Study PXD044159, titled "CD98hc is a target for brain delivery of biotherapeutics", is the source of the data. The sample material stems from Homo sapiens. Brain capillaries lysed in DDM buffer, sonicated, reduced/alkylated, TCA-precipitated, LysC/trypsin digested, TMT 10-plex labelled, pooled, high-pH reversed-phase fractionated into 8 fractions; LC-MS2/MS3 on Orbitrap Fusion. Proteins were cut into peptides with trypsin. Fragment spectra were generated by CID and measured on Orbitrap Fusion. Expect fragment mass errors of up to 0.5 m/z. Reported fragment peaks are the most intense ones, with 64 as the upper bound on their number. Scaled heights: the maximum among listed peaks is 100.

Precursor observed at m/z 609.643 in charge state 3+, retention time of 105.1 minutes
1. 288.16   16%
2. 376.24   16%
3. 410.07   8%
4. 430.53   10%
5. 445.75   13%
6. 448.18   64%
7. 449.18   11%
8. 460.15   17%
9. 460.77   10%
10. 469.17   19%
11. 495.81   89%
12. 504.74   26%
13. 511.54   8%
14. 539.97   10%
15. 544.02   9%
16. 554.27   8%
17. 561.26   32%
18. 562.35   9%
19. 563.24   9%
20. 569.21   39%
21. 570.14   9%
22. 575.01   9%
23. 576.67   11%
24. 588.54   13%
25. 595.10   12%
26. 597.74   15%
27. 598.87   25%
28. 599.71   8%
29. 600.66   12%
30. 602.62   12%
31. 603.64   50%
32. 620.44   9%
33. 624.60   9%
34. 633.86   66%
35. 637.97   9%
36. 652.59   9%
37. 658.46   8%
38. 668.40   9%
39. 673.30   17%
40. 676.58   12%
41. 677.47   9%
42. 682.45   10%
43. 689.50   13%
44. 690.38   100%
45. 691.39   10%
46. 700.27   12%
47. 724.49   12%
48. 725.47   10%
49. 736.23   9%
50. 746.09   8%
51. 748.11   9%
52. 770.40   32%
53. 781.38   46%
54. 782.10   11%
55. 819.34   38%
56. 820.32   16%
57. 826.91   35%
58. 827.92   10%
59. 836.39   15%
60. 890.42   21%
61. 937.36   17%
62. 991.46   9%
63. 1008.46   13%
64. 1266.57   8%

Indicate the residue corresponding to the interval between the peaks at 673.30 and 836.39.
The step is 163.09; tyrosine (Y) has residue mass 163.06 and matches it.

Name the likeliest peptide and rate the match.
[+229.1629]-LGSGEYTAEELC[+57.0215]IR
Estimated confidence: confident, 99%
Alternatives: n/a

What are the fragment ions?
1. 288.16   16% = y2
2. 376.24   16% = unknown
3. 410.07   8% = unknown
4. 430.53   10% = unknown
5. 445.75   13% = y7++
6. 448.18   64% = y3
7. 449.18   11% = y3 iso1
8. 460.15   17% = b7-H2O++
9. 460.77   10% = unknown
10. 469.17   19% = b7++ or b3-H2O
11. 495.81   89% = b8-H2O++
12. 504.74   26% = b8++
13. 511.54   8% = unknown
14. 539.97   10% = unknown
15. 544.02   9% = unknown
16. 554.27   8% = unknown
17. 561.26   32% = y4
18. 562.35   9% = y4 iso1
19. 563.24   9% = unknown
20. 569.21   39% = b9++
21. 570.14   9% = unknown
22. 575.01   9% = unknown
23. 576.67   11% = unknown
24. 588.54   13% = unknown
25. 595.10   12% = unknown
26. 597.74   15% = unknown
27. 598.87   25% = unknown
28. 599.71   8% = unknown
29. 600.66   12% = unknown
30. 602.62   12% = unknown
31. 603.64   50% = p-H2O+++
32. 620.44   9% = unknown
33. 624.60   9% = unknown
34. 633.86   66% = b10++
35. 637.97   9% = unknown
36. 652.59   9% = unknown
37. 658.46   8% = unknown
38. 668.40   9% = unknown
39. 673.30   17% = b5
40. 676.58   12% = unknown
41. 677.47   9% = unknown
42. 682.45   10% = unknown
43. 689.50   13% = unknown
44. 690.38   100% = y5 or b11++
45. 691.39   10% = unknown
46. 700.27   12% = unknown
47. 724.49   12% = unknown
48. 725.47   10% = unknown
49. 736.23   9% = unknown
50. 746.09   8% = unknown
51. 748.11   9% = unknown
52. 770.40   32% = b12++
53. 781.38   46% = unknown
54. 782.10   11% = unknown
55. 819.34   38% = y6
56. 820.32   16% = y6 iso1
57. 826.91   35% = b13++
58. 827.92   10% = unknown
59. 836.39   15% = b6
60. 890.42   21% = y7
61. 937.36   17% = b7
62. 991.46   9% = y8
63. 1008.46   13% = b8
64. 1266.57   8% = b10

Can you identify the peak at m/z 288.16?
Assignment for m/z 288.16: y2, i.e. the last 2 residues (IR), charge 1+.

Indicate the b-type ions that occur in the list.
b5, b6, b7, b8, b9, b10, b12 and b13.

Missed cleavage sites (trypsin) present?
Zero missed sites.

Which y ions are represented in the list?
y2, y3, y4, y6, y7 and y8.